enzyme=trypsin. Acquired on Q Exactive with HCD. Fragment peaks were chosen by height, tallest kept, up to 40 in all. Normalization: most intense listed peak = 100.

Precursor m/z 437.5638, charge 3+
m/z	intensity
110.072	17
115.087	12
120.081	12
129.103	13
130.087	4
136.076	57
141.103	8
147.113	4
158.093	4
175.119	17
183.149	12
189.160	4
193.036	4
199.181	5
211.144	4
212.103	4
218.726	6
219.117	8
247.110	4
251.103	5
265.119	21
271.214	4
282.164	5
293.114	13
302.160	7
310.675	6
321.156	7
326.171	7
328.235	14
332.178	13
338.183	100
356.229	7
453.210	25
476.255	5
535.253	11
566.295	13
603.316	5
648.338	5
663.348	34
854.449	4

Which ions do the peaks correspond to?
* 338.183 = y2
* 136.076 = Y immonium
* 663.348 = y5
* 453.210 = y3
* 265.119 = a2
* 175.119 = y1
* 328.235 = int. K[GG]L-CO
* 566.295 = y4
* 293.114 = b2
* 332.178 = y5 2+
* 183.149 = int. LP-CO
* 535.253 = b3
* 326.171 = int. PLD
* 356.229 = int. K[GG]L
* 321.156 = y2-NH3
* 648.338 = b4
* 211.144 = int. LP
* 158.093 = y1-NH3

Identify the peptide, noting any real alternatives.
YEK[GG]LPLDYR (99%)

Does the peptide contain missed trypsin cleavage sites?
Count: 0.